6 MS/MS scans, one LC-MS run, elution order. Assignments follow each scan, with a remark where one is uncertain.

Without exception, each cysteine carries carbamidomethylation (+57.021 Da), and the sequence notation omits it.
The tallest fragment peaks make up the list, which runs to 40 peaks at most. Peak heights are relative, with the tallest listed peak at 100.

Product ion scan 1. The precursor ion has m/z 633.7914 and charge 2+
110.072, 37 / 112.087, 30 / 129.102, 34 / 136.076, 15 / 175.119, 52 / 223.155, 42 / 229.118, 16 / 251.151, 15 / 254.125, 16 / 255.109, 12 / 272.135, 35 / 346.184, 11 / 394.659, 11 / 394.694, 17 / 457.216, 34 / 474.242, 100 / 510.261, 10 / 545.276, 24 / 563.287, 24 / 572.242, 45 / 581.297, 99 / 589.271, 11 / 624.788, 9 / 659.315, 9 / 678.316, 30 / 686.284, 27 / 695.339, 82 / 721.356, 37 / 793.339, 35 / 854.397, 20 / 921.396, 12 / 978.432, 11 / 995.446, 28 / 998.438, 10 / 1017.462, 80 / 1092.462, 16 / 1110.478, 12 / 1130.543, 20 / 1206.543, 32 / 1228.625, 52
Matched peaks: nothing assigned
First choice: no confident match
Measured neutral mass: 1265.568 Da

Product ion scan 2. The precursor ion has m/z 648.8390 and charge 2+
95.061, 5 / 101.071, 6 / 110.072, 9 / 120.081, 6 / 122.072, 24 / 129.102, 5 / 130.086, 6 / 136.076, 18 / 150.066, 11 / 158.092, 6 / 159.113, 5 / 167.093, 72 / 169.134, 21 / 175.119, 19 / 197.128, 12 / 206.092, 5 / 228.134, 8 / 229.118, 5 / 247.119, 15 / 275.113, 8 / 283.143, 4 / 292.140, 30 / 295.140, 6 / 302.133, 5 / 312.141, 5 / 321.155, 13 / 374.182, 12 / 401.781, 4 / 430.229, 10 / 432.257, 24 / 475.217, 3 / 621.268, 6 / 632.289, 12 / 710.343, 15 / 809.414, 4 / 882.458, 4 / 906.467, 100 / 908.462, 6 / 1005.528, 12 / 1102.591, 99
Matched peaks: nothing assigned
First choice: no peptide assigned
Measured neutral mass: 1295.663 Da

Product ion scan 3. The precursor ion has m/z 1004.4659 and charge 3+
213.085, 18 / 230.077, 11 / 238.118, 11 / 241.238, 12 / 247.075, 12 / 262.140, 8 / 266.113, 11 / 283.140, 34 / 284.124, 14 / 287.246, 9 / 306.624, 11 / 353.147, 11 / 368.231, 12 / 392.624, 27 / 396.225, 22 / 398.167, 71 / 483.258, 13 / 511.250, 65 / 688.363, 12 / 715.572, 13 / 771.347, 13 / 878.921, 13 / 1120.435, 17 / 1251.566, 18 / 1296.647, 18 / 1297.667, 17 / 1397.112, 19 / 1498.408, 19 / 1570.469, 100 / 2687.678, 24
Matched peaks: nothing assigned
First choice: no peptide assigned
Measured neutral mass: 3010.376 Da

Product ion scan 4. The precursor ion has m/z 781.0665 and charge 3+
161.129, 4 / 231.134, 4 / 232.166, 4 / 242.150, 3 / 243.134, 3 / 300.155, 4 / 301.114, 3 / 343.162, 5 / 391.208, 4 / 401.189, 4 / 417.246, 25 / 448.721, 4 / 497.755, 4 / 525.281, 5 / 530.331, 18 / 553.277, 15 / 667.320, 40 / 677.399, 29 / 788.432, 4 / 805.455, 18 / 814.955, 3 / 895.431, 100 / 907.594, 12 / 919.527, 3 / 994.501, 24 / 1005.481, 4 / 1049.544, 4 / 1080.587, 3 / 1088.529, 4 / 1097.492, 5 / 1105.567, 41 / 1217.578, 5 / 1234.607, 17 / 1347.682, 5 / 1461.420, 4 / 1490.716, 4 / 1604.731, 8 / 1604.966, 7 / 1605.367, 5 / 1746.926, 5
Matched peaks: nothing assigned
First choice: no confident match
Measured neutral mass: 2340.178 Da

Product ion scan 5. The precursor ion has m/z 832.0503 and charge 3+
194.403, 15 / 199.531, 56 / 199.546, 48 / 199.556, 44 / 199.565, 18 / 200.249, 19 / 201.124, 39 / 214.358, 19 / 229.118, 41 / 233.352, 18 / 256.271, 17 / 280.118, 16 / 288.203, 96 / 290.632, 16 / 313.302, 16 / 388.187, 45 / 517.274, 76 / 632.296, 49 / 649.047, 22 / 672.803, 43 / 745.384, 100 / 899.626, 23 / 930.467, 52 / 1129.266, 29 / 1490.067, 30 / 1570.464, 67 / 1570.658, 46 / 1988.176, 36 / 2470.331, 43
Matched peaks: 288.203 = y2 +LR, 517.274 = y4 +ND, 632.296 = y5 +D, 745.384 = y6 +L, 930.467 = y8 +NA, 201.124 = b2 +LS
First choice: LSMPTDSYMLDYFNALDNDLR, good
Error: +3.9 ppm
From protein: Niemann-pick C1 (NPC1) (A0A3Q0KEP8)
Measured neutral mass: 2493.129 Da

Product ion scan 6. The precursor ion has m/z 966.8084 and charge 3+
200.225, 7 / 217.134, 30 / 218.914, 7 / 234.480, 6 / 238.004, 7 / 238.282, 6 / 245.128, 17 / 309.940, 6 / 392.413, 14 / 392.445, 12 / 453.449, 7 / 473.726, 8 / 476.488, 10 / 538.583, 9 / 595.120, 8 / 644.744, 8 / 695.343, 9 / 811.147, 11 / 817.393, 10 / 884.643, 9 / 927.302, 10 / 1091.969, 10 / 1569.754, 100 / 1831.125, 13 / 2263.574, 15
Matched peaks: nothing assigned
First choice: unassigned
Measured neutral mass: 2897.403 Da

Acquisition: Derived from Schistosoma mansoni. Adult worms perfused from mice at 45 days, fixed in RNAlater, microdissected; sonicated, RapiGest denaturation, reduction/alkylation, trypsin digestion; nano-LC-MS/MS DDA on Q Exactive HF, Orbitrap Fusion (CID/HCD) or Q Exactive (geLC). Conditions of this sample: material: esophageal fragment; time: adult, 45 days after mouse infection. The enzyme used for digestion was trypsin.